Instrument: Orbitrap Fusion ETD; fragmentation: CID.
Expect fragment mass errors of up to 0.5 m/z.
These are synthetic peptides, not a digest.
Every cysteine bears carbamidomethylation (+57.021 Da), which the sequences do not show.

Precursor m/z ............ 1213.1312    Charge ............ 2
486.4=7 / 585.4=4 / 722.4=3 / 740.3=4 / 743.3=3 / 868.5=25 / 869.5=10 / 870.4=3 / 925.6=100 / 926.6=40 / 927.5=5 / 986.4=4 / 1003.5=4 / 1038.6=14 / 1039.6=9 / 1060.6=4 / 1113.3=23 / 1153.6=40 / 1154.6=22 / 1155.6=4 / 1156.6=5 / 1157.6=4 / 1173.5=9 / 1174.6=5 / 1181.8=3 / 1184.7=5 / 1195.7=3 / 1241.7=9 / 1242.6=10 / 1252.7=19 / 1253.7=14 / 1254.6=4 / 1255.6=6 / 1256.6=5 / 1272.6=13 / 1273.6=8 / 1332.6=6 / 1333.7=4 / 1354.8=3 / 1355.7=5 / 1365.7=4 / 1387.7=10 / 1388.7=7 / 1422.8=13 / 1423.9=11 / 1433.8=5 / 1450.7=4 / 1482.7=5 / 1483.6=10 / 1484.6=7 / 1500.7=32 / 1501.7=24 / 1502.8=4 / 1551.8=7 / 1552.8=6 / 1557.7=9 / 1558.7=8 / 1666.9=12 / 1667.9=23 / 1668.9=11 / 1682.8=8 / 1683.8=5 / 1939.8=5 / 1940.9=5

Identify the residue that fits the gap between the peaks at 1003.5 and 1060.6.
The distance between the peaks is 57.1, which fits the residue mass of glycine (G), 57.0.

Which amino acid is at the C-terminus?
It is arginine (R).

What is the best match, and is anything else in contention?
MLEAANLMEGLVDIGPWVTLPR
Posterior probability: 99%

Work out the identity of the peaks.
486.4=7 [y4] / 585.4=4 [y5] / 722.4=3 [unassigned] / 740.3=4 [unassigned] / 743.3=3 [b7] / 868.5=25 [y7] / 869.5=10 [y7 M+1] / 870.4=3 [unassigned] / 925.6=100 [y8] / 926.6=40 [y8 M+1] / 927.5=5 [unassigned] / 986.4=4 [b9-NH3] / 1003.5=4 [b9] / 1038.6=14 [y9] / 1039.6=9 [y9 M+1] / 1060.6=4 [b10] / 1113.3=23 [unassigned] / 1153.6=40 [y10] / 1154.6=22 [y10 M+1] / 1155.6=4 [unassigned] / 1156.6=5 [b11-NH3] / 1157.6=4 [b11-NH3 M+1] / 1173.5=9 [b11] / 1174.6=5 [b11 M+1] / 1181.8=3 [unassigned] / 1184.7=5 [unassigned] / 1195.7=3 [unassigned] / 1241.7=9 [unassigned] / 1242.6=10 [unassigned] / 1252.7=19 [y11] / 1253.7=14 [y11 M+1] / 1254.6=4 [unassigned] / 1255.6=6 [b12-NH3] / 1256.6=5 [b12-NH3 M+1] / 1272.6=13 [b12] / 1273.6=8 [b12 M+1] / 1332.6=6 [unassigned] / 1333.7=4 [unassigned] / 1354.8=3 [unassigned] / 1355.7=5 [unassigned] / 1365.7=4 [y12] / 1387.7=10 [b13] / 1388.7=7 [b13 M+1] / 1422.8=13 [y13] / 1423.9=11 [y13 M+1] / 1433.8=5 [unassigned] / 1450.7=4 [unassigned] / 1482.7=5 [b14-H2O] / 1483.6=10 [b14-NH3] / 1484.6=7 [b14-NH3 M+1] / 1500.7=32 [b14] / 1501.7=24 [b14 M+1] / 1502.8=4 [unassigned] / 1551.8=7 [y14] / 1552.8=6 [y14 M+1] / 1557.7=9 [b15] / 1558.7=8 [b15 M+1] / 1666.9=12 [unassigned] / 1667.9=23 [unassigned] / 1668.9=11 [unassigned] / 1682.8=8 [y15] / 1683.8=5 [y15 M+1] / 1939.8=5 [unassigned] / 1940.9=5 [unassigned]